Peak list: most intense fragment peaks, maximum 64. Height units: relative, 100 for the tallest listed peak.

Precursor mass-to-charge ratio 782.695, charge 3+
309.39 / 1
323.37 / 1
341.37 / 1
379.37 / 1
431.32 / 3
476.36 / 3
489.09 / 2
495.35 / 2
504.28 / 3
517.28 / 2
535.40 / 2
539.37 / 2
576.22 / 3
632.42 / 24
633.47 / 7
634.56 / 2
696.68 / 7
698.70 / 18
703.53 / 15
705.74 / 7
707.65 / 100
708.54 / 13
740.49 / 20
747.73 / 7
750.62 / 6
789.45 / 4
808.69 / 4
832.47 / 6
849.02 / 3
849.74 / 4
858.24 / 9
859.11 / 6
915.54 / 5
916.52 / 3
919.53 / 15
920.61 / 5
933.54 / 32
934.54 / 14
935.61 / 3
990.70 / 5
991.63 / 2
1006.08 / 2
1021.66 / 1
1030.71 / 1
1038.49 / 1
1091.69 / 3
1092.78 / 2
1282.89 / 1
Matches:
#1 GSKSEDSELPPQTASEAPSEGSR [0.90]
Modifications: none
Formula: C94H152N28O42
Theoretical neutral mass: 2345.0619 Da
Bonds covered: 8 of 22
Protein match: SH3 and PX domain-containing protein 2A (SH3PXD2A, Q5TCZ1)
Residues: 794-816
Observed mass: 2345.063 Da
Ions assigned: 707.65 = y14++, 933.54 = b9, 632.42 = y6, 698.70 = y14-H2O++, 703.53 = y7, 919.53 = y9, 934.54 = b9 isotope, 858.24 = b17++, 633.47 = y6 isotope, 832.47 = y8, 915.54 = b9-H2O, 990.70 = y10, 849.02 = b17-H2O++, 431.32 = y4-NH3, 1091.69 = y11, 991.63 = y10 isotope, 535.40 = y5, 1092.78 = y11 isotope

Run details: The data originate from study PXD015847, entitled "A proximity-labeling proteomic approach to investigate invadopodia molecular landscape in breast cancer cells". Species sampled: Homo sapiens. BioID proximity biotinylation was used to map the in-cell neighbours of the invadopodia protein Tks5 in MDA-MB-231 breast cancer cells seeded on gelatin. Biotinylated proteins captured from cells expressing full-length Tks5-BirA*, PX-domain-deleted Tks5-BirA* (short form, not localized to invadopodia) or BirA* alone were compared by label-free quantification, with biological duplicates each injected three times. Sample conditions: strain: MDA-MB-231; material: cells; extract: avidin pulldown of biotinylated proteins. Enzymatic digestion was performed using trypsin. Data acquired on LTQ Orbitrap Velos. The fragment scans are low resolution (about ±0.5 m/z).